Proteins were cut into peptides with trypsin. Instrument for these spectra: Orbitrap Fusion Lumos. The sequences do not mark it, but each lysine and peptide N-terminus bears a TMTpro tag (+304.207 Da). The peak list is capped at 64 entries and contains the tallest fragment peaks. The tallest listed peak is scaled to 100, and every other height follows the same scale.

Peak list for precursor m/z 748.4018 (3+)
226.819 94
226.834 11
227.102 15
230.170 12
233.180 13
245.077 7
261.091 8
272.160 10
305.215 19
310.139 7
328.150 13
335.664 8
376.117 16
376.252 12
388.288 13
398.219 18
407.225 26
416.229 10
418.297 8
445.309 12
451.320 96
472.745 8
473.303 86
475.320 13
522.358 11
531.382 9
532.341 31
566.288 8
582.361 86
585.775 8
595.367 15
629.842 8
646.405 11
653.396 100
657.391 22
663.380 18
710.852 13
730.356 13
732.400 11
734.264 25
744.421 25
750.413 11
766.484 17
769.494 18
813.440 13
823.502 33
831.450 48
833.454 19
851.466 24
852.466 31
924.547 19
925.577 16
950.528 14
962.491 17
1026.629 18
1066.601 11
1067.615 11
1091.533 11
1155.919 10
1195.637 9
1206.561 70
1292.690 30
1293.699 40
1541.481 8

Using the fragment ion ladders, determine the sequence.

Converting the precursor at m/z 748.4018 (3+) to neutral mass gives 2242.184 Da.

Take water plus a proton (19.018) as the start and read the y series from the C-terminus:
y1 451.320: +432.302 = K(+304.21)
y2 582.361: +131.041 = M
y3 653.396: +71.035 = A
y4 766.484: +113.088 = L/I
y5 823.502: +57.018 = G
y6 924.547: +101.045 = T
The last y ion falls 1318.64 short of MH+, which corresponds to an unassigned stretch

b series, read from the N-terminus, beginning at a proton (1.007):
b2 473.303: +472.296 = a gap that fits A + P, after taking off the terminal +304.21 (order open)
b4 657.391: +184.088 = a gap that fits P + S (order open)
b5 744.421: +87.030 = S
b6 831.450: +87.029 = S
b7 962.491: +131.041 = M
b8 1091.533: +129.042 = E
b9 1206.561: +115.028 = D

Between the cleavages of b 1206.561 and y 924.547, by the precursor mass: 113.09 = L/I

Partial sequence: [gap 472.296][gap 184.088]SSMEDLTGLAMK. Mass does not tell L from I, so L stands for either.

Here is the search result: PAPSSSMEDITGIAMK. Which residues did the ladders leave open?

The gap of 472.296 is [TMTpro]-PA, calculated 472.297.
The gap of 184.088 is PS, calculated 184.085.
Total: 2242.183 Da calculated, 2242.184 Da from the precursor.

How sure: very high, 99%
Identified fragments: 653.396 (y3), 451.320 (y1), 582.361 (y2), 473.303 (b2), 1206.561 (b9), 831.450 (b6), 823.502 (y5), 744.421 (b5), 657.391 (b4), 924.547 (y6), 305.215 (cleaved tag), 766.484 (y4), 962.491 (b7), 376.117 (internal MED), 813.440 (b6-18), 445.309 (a2), 1091.533 (b8), 272.160 (internal ITG), 261.091 (internal ME), 245.077 (internal ED)